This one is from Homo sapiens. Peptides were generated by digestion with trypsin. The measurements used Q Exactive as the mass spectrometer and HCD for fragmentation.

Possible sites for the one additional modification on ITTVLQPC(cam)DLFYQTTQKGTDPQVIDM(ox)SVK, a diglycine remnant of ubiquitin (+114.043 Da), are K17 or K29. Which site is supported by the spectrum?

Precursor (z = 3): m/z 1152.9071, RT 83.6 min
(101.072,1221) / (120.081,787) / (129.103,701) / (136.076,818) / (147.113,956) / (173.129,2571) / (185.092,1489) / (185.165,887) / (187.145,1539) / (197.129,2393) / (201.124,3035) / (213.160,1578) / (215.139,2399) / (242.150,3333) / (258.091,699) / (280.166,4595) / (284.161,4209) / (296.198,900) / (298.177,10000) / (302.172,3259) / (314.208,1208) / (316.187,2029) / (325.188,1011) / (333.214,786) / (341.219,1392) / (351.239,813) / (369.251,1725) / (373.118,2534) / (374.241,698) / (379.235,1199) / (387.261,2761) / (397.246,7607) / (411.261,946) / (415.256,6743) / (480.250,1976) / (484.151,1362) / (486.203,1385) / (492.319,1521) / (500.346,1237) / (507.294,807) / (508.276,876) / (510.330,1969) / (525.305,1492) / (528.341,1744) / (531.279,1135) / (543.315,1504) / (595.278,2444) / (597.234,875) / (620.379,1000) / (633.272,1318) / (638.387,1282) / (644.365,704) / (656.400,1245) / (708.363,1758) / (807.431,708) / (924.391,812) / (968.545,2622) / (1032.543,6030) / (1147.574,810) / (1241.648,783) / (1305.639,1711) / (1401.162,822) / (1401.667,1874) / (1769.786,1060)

Fits K17, not K29: y4 at 480.250, y5 at 595.278 and y9 at 1032.543. Answer: K17 (ITTVLQPC(cam)DLFYQTTQK(gg)GTDPQVIDM(ox)SVK).

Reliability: near certain, 99%
Fragment matches: 147.113 (y1), 333.214 (y3), 480.250 (y4), 595.278 (y5), 708.363 (y6), 807.431 (y7), 1032.543 (y9), 1147.574 (y10), 1305.639 (y12), 1401.162 (y23 2+), 215.139 (b2), 316.187 (b3), 415.256 (b4), 528.341 (b5), 656.400 (b6), 129.103 (y1-H2O), 531.279 (y5-CH4SO), 644.365 (y6-CH4SO), 968.545 (y9-CH4SO), 1241.648 (y12-CH4SO), 197.129 (b2-H2O), 298.177 (b3-H2O), 397.246 (b4-H2O), 510.330 (b5-H2O), 638.387 (b6-H2O), 187.145 (a2), 387.261 (a4), 500.346 (a5), 173.129 (int(TV-CO)), 185.165 (int(VL-CO)), 201.124 (int(TV)), 213.160 (int(VL)), 242.150 (int(LQ)), 258.091 (int(PC(cam))), 284.161 (int(TTV-H2O)), 296.198 (int(TVL-H2O)), 302.172 (int(TTV)), 314.208 (int(TVL)), 325.188 (int(PQV)), 341.219 (int(VLQ)), 373.118 (int(PC(cam)D)), 486.203 (int(PC(cam)DL)), 633.272 (int(PC(cam)DLF)), 101.072 (imm. Q), 120.081 (imm. F), 136.076 (imm. Y), 1401.667 (y23 2+ M+1)